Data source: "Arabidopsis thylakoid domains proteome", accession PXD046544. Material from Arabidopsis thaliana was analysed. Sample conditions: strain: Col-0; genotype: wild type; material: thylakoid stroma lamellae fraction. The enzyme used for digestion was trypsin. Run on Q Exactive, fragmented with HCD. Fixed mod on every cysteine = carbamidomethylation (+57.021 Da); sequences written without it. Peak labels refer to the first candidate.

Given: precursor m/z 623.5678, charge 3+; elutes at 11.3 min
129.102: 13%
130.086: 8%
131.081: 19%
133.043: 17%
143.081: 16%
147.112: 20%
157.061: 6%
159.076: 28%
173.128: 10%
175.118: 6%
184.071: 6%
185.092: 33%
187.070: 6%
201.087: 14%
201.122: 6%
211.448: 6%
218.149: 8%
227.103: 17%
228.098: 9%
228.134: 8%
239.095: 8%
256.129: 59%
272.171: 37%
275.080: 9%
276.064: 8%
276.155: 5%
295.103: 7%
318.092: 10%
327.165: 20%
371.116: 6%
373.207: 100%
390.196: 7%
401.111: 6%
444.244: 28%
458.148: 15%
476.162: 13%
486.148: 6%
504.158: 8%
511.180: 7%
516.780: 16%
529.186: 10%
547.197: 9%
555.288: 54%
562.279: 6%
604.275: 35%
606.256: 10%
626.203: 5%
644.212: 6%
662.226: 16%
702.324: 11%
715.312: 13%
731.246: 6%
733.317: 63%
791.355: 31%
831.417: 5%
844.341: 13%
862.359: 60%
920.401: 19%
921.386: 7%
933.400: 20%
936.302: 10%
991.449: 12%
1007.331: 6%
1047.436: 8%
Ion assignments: y1-H2O 129.102, y1-NH3 130.086, a2 131.081, immonium C(cam) 133.043, y1 147.112, b2 159.076, DA internal 187.070, AE internal 201.087, PE internal 227.103, b3-H2O 228.098, CN internal 275.080, DC internal 276.064, y2 276.155, SDD internal 318.092, y3 373.207, y4 444.244, b5-H2O 458.148, b5 476.162, b6-H2O 529.186, b6 547.197, y5 604.275, b7-H2O 644.212, b7 662.226, y6-H2O 715.312, y6 733.317, y7-H2O 844.341, y7 862.359, y8 933.400, b9 936.302, b10 1007.331, y9 1047.436
Candidate sequences:
- ASSDDADCNAEECAPEK, probability 0.99
Elemental formula: C70H109N21O35S2; Explained intensity: 57%; Precursor neutral mass: 1867.682 Da; Order not shown by the fragments: A1-S2, S3-D5